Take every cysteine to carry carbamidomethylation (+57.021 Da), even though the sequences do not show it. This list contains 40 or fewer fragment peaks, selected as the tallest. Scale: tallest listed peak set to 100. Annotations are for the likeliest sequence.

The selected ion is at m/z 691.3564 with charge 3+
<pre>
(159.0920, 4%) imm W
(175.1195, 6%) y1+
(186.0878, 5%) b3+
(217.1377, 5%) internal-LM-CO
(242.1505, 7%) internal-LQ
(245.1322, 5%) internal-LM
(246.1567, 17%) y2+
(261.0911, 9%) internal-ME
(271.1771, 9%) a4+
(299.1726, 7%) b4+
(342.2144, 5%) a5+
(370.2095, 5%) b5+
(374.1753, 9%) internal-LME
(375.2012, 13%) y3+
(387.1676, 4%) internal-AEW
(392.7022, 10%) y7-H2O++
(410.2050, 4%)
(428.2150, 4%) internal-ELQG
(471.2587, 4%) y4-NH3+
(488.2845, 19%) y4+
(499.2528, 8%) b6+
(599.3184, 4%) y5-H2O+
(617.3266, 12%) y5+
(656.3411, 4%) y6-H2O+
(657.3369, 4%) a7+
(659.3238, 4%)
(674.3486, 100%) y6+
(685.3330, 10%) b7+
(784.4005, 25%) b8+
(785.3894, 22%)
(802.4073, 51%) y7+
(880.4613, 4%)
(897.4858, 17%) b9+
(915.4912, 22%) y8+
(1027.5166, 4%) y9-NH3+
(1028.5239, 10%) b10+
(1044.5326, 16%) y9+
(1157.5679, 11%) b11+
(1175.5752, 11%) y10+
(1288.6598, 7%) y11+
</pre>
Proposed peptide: AGGLAEWVLMELQGEIEAR (prob. 99%)
Mass error: +3.2 ppm
Bonds covered: 16 of 18
Protein match: Chromosome transmission fidelity protein 8 homolog (CHTF8, P0CG13)
Position in protein: 11-29
Stretches of unproven order: A1-G3

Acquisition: In terms of species, the sample is from Homo sapiens. Digest: trypsin. The fragmentation method was HCD.